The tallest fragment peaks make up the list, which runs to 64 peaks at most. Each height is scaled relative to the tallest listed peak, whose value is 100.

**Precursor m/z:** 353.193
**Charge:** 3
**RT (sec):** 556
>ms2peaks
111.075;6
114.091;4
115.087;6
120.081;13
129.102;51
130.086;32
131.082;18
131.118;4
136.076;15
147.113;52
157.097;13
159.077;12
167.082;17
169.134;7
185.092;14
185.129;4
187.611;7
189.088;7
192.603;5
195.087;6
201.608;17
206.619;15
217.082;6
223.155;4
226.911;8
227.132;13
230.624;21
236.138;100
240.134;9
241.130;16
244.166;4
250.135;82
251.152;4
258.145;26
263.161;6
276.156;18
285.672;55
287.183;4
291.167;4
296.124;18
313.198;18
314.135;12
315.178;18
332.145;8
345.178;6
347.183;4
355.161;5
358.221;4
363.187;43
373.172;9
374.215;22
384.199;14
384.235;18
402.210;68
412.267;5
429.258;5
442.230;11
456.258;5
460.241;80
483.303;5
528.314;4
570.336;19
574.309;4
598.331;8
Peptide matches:
  SARSPVPSEK [99%]
Calculated mass: 1056.5564 Da
Bonds covered: 8 of 9
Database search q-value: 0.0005
Residues the ladder does not order: S1-A2
Fragment matches:
m/z 147.11: y1
m/z 276.16: y2
m/z 363.19: y3
m/z 460.24: y4
m/z 230.62: y4^2+
m/z 159.08: b2
m/z 315.18: b3
m/z 402.21: b4
m/z 201.61: b4^2+
m/z 250.14: b5^2+
m/z 598.33: b6
m/z 129.10: y1-H2O
m/z 130.09: y1-NH3
m/z 258.15: y2-H2O
m/z 345.18: y3-H2O
m/z 442.23: y4-H2O
m/z 384.20: b4-H2O
m/z 192.60: b4-H2O^2+
m/z 241.13: b5-H2O^2+
m/z 131.08: a2
m/z 287.18: a3
m/z 374.22: a4
m/z 570.34: a6
m/z 157.10: int SP-CO
m/z 167.08: int SP-H2O
m/z 185.09: int SP
m/z 189.09: int SE-CO
m/z 217.08: int SE
m/z 296.12: int PSE-H2O
m/z 314.14: int PSE

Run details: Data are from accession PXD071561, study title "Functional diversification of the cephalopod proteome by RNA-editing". Biological source: Doryteuthis pealeii. Proteins were subjected to digestion with trypsin. Which instrument and fragmentation? Orbitrap Exploris 480 and HCD.